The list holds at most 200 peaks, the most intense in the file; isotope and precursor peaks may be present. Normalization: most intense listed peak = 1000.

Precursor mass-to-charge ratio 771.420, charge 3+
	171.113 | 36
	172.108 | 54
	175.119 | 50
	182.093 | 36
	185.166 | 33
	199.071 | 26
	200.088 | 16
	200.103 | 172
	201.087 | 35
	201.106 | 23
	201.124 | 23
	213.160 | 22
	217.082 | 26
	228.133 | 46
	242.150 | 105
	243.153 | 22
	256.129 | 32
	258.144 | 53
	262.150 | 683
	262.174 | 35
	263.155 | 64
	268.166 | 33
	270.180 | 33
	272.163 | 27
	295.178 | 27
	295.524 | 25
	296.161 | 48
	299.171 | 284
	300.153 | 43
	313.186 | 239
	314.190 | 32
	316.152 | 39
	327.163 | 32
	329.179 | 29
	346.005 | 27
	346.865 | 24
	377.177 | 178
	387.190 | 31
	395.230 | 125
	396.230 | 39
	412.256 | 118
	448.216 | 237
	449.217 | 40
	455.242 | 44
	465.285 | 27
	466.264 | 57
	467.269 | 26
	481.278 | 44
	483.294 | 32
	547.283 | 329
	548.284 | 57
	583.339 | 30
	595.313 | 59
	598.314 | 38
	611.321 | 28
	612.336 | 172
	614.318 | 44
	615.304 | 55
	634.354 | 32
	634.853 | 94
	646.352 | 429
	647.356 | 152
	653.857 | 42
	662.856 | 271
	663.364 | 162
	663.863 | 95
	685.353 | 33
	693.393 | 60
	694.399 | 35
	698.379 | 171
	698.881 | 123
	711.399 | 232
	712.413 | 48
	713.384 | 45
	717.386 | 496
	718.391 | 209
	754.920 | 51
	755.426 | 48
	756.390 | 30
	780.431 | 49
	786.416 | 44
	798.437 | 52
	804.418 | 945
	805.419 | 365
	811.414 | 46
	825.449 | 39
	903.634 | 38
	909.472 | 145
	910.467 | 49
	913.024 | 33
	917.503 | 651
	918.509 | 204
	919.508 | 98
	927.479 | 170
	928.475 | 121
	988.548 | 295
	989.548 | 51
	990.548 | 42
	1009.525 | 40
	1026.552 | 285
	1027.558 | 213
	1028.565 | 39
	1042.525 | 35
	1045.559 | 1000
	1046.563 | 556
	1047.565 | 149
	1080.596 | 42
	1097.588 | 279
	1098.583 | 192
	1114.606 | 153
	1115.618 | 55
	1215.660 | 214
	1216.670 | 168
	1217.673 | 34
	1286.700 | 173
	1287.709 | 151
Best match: QAIVAEVSEVAK[+42.0106]GALSAVVADSR
Reliability: 0.90
Measured neutral mass: 2311.238 Da
Ion assignments:
y11: 1045.559
y8: 804.418
y2: 262.150
y9: 917.503
y11 M+1: 1046.563
y7: 717.386
y6: 646.352
y8 M+1: 805.419
y5: 547.283
y10: 988.548
b10: 1026.552
internal-AK[+42.0106]G: 299.171
b11: 1097.588
b13 2+: 662.856
b3: 313.186
y4: 448.216
b7: 711.399
y12: 1215.660
b10 M+1: 1027.558
y7 M+1: 718.391
y9 M+1: 918.509
b11 M+1: 1098.583
y3: 377.177
y13: 1286.700
b6: 612.336
b2: 200.103
b14 2+: 698.379
b9: 927.479
y12 M+1: 1216.670
b13 2+ M+1: 663.364
y6 M+1: 647.356
y13 M+1: 1287.709
y11 M+2: 1047.565
b9-H2O: 909.472
b4-NH3: 395.230
b14 2+ M+1: 698.881
b9 M+1: 928.475
b4: 412.256
internal-AK[+42.0106]: 242.150
y9 M+2: 919.508
b13 2+ M+2: 663.863
y13-H2O 2+: 634.853
y2 M+1: 263.155
y14 2+: 693.393
b6-NH3: 595.313
y5 M+1: 548.284
b5-NH3: 466.264
a2: 172.108
internal-SAV: 258.144
b8: 798.437
b15 2+: 754.920
y10 M+1: 989.548
y1: 175.119
b8-H2O: 780.431
b15 2+ M+1: 755.426
b3-NH3: 296.161
internal-K[+42.0106]G: 228.133
y8-H2O: 786.416
internal-VAE: 300.153
y10 M+2: 990.548
b13-H2O 2+: 653.857
y4 M+1: 449.217
b10-NH3: 1009.525
b4-NH3 M+1: 396.230
internal-EVS: 316.152
b17-NH3 2+: 825.449
b10 M+2: 1028.565
internal-VA: 171.113
b2-H2O: 182.093
internal-AE: 201.087
y12 M+2: 1217.673
internal-AVV: 270.180
internal-IV-CO: 185.166
b5: 483.294
b12 2+: 634.354
b3 M+1: 314.190
internal-AEVS: 387.190
b5-H2O: 465.285
b3-H2O: 295.178
internal-ALS: 272.163
internal-SE: 217.082
b5-NH3 M+1: 467.269
internal-SE-H2O: 199.071
internal-LS: 201.124
b2 M+1: 201.106
internal-AK[+42.0106] M+1: 243.153
internal-IV: 213.160

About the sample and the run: Sample conditions: method: data-dependent acquisition. Digestion of the proteins employed trypsin. Frag. method: HCD.